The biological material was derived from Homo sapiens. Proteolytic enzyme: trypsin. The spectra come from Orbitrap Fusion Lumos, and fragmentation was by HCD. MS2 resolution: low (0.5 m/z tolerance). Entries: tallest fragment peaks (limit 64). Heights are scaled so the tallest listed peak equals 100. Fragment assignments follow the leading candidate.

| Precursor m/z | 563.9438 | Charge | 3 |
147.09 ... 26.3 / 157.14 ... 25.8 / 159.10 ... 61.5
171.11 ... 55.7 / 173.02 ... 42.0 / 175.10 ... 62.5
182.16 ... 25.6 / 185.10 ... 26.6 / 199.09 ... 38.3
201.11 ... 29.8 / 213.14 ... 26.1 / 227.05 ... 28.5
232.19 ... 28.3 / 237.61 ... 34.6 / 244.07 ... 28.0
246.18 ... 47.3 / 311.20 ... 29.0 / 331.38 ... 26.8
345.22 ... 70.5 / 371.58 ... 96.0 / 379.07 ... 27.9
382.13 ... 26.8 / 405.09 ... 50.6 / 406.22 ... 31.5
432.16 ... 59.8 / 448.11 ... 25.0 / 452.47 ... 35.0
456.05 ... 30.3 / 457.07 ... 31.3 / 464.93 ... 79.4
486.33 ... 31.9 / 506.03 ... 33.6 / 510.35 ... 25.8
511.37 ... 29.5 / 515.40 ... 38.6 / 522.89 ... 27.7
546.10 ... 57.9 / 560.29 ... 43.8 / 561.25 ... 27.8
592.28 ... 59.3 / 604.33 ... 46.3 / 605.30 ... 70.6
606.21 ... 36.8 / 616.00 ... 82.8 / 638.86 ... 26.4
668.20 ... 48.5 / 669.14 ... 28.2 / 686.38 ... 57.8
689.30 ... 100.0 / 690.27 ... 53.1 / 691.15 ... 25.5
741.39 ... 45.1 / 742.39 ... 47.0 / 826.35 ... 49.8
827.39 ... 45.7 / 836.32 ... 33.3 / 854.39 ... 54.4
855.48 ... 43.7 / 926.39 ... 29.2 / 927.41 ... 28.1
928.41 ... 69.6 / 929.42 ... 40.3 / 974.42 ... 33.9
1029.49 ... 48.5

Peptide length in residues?
A total of 17 residues.

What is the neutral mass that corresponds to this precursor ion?
1688.810 Da, calculated as (m/z − 1.00728) × 3.

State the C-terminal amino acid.
Lysine, K.

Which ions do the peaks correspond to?
mz,ion
147.09,y1+
244.07,y3-NH3+
345.22,y8++
432.16,y6+
546.10,y12++
592.28,y7+
686.38,b6+
689.30,y8+
690.27,y8+ M+1
836.32,y9+
854.39,b8+

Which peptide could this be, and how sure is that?
RFTPPSPAFPC[Carbamidomethyl]GGGGGK (secure, 99%)

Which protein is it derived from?
Runt-related transcription factor 3 (RUNX3, Q13761), residues 12 to 28.

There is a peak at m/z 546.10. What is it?
For m/z 546.10, the assignment is y12++: the last 12 residues (SPAFPCGGGGGK), charge 2+.

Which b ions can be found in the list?
b6 and b8.

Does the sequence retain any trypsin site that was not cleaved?
Total missed: 1 (after R1).